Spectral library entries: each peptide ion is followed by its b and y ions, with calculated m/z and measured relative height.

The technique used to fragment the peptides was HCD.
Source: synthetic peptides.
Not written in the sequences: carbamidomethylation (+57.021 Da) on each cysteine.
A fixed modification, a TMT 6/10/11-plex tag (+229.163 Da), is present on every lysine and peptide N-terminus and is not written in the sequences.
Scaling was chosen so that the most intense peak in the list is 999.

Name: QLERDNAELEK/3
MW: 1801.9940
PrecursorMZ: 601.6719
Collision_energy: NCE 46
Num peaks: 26
358.229 999 b1
376.276 769 y1
378.732 70 b4(2+)
436.245 210 b5(2+)
471.313 599 b2
493.267 130 b6(2+)
505.318 619 y2
528.785 60 b7(2+)
593.307 230 b8(2+)
600.355 569 b3
602.330 130 y8(2+)
618.402 470 y3
649.849 50 b9(2+)
714.370 60 b10(2+)
723.393 90 y10(2+)
747.445 160 y4
756.457 30 b4
818.482 90 y5
871.484 80 b5
932.525 50 y6
985.526 30 b6
1047.552 60 y7
1056.564 30 b7
1185.606 70 b8
1427.733 20 b10
1445.780 20 y10

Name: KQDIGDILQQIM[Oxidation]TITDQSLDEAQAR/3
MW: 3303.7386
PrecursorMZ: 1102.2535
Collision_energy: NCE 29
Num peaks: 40
175.119 81 y1
246.156 64 y2
374.215 81 y3
415.760 306 b3(2+)
445.252 145 y4
472.302 32 b4(2+)
558.327 741 b6(2+)
574.294 258 y5
587.428 48 b1
614.869 387 b7(2+)
671.411 403 b8(2+)
689.321 145 y6
715.487 32 b2
735.440 660 b9(2+)
799.469 999 b10(2+)
802.405 97 y7
830.514 145 b3
856.011 500 b11(2+)
889.437 226 y8
929.529 290 b12(2+)
943.598 64 b4
980.053 210 b13(2+)
1017.496 306 y9
1036.595 81 b14(2+)
1087.119 48 b15(2+)
1115.646 258 b6
1132.523 258 y10
1144.632 48 b16(2+)
1208.661 32 b17(2+)
1228.730 177 b7
1233.571 838 y11
1341.814 274 b8
1346.655 242 y12
1447.702 322 y13
1469.873 177 b9
1594.738 177 y14
1597.931 81 b10
1707.822 64 y15
1711.015 48 b11
1835.880 32 y16

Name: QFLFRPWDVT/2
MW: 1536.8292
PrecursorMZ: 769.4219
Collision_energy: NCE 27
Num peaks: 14
358.229 100 b1
461.279 90 b5(2+)
505.297 50 b2
602.845 20 b7(2+)
617.293 70 y5
618.381 60 b3
660.359 999 b8(2+)
709.893 340 b9(2+)
765.450 60 b4
773.394 50 y6
920.462 50 y7
921.551 80 b5
1033.547 60 y8
1180.615 160 y9

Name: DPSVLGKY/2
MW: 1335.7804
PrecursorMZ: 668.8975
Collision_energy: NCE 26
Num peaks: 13
345.197 909 b1
496.803 20 y7(2+)
529.282 40 b3
539.339 40 y2
578.361 230 b7(2+)
596.361 190 y3
628.350 140 b4
709.445 200 y4
741.434 120 b5
798.456 30 b6
808.513 40 y5
895.545 30 y6
992.598 999 y7

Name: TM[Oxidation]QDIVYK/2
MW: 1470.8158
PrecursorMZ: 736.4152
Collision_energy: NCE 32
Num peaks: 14
331.218 494 b1
376.276 735 y1
478.253 92 b2
539.339 999 y2
606.312 46 b3
638.407 597 y3
721.339 425 b4
751.492 964 y4
834.423 195 b5
866.518 264 y5
933.491 230 b6
994.577 195 y6
1096.555 126 b7
1141.612 57 y7